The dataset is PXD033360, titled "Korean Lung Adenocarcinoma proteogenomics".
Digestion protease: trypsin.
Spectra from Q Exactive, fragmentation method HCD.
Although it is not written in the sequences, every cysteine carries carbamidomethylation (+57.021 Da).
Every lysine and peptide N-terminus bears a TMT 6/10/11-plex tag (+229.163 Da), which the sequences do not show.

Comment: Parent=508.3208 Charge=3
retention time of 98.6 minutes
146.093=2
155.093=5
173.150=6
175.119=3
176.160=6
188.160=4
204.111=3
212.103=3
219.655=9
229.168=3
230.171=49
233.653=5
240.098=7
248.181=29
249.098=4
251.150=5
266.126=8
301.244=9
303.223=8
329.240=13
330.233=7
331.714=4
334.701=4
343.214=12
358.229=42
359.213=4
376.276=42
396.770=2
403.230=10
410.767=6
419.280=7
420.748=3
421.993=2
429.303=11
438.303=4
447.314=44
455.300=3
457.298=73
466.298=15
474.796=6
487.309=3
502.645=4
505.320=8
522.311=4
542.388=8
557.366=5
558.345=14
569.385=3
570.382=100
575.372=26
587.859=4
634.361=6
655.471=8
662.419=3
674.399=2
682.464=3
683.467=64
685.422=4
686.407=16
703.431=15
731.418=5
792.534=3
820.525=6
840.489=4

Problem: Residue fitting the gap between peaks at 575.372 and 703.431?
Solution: The residue mass of glutamine (Q) is 128.059, which matches the gap of 128.059.

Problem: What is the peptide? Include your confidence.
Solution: QVLLHQQAK
Reliability: 99%

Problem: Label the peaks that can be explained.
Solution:
| m/z | ion |
|---|---|
| 230.171 | whole tag |
| 251.150 | internal LH |
| 266.126 | internal HQ |
| 330.233 | a(1) |
| 358.229 | b(1) |
| 376.276 | y(1) |
| 410.767 | b(5)++ |
| 420.748 | y(5)++ |
| 429.303 | a(2) |
| 447.314 | y(2) |
| 457.298 | b(2) |
| 474.796 | b(6)++ |
| 502.645 | precursor-NH3+++ |
| 542.388 | a(3) |
| 557.366 | y(3)-H2O |
| 558.345 | y(3)-NH3 |
| 570.382 | b(3) |
| 575.372 | y(3) |
| 655.471 | a(4) |
| 683.467 | b(4) |
| 685.422 | y(4)-H2O |
| 686.407 | y(4)-NH3 |
| 703.431 | y(4) |
| 792.534 | a(5) |
| 820.525 | b(5) |
| 840.489 | y(5) |